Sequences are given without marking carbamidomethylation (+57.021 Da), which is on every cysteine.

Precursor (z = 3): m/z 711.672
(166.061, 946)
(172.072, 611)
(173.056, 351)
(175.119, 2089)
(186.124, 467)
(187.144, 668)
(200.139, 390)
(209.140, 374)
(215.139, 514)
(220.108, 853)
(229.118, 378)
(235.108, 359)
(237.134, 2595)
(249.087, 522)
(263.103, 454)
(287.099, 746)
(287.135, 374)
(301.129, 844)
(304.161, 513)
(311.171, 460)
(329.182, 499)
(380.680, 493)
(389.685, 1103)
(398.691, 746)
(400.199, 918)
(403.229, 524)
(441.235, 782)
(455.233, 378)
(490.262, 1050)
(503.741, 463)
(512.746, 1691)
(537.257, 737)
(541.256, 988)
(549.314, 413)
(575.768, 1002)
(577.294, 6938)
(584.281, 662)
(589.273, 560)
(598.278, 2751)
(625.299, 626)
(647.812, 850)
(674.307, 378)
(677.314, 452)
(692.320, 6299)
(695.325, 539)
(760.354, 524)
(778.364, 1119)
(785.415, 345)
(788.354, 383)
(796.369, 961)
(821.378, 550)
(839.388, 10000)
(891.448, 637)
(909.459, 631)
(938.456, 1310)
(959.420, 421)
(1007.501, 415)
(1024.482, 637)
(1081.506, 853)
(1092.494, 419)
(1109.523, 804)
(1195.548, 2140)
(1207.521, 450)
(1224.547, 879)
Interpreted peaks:
- y1 +R, 175.119
- y2 +E, 304.161
- y3 +V, 403.229
- y4 +S, 490.262
- y5 +S, 577.294
- y6 +D, 692.320
- y7 +F, 839.388
- y8 +V, 938.456
- y10 +GN, 1109.523
- y11 +D, 1224.547
- b2 +VH, 237.134
- b3 +Y, 400.199
- b4 +H, 537.257
- b6 +GT, 695.325
- b7 +T, 796.369
- b7(2+), 398.691
- b8 +I, 909.459
- b8(2+), 455.233
- b9 +D, 1024.482
- b9(2+), 512.746
- b10 +G, 1081.506
- b10(2+), 541.256
- b11 +N, 1195.548
- b11(2+), 598.278
- b12(2+) +V, 647.812
- y2-17, 287.135
- y6-18, 674.307
- y7-18, 821.378
- y10-17, 1092.494
- y11-17, 1207.521
- b6-18, 677.314
- b7-18, 778.364
- b7-18(2+), 389.685
- b8-18, 891.448
- b9-18(2+), 503.741
- b11-18(2+), 589.273
- a2, 209.140
- int GN, 172.072
- int DG, 173.056
- int TI-28, 187.144
- int TI, 215.139
- int ID, 229.118
- int FD-28, 235.108
- int FD, 263.103
- int DGN, 287.099
- int HY, 301.129
Candidate: VHYHGTTIDGNVFDSSVER [very strong]
Modifications: none | Chemical formula: C92H137N27O32 | Monoisotopic mass: 2131.9923 Da | Matched intensity: 85% | Bonds covered: 16 of 18 | Protein: Peptidyl-prolyl cis-trans isomerase (fkpA, B6ERX2) | Residues: 77-95 | Taxon: Aliivibrio salmonicida | Neutral mass: 2131.994 Da | Residues the ladder does not order: V1-H2, G5-T6

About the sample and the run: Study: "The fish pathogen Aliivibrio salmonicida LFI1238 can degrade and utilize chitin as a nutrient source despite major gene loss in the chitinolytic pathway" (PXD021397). The biological material was derived from Aliivibrio salmonicida LFI1238. Sample details: strain: LFI1238; medium: minimal medium with 1% beta-chitin as sole carbon source; time: mid-exponential phase. Peptides were produced with trypsin as the protease. Measured on Q Exactive (HCD).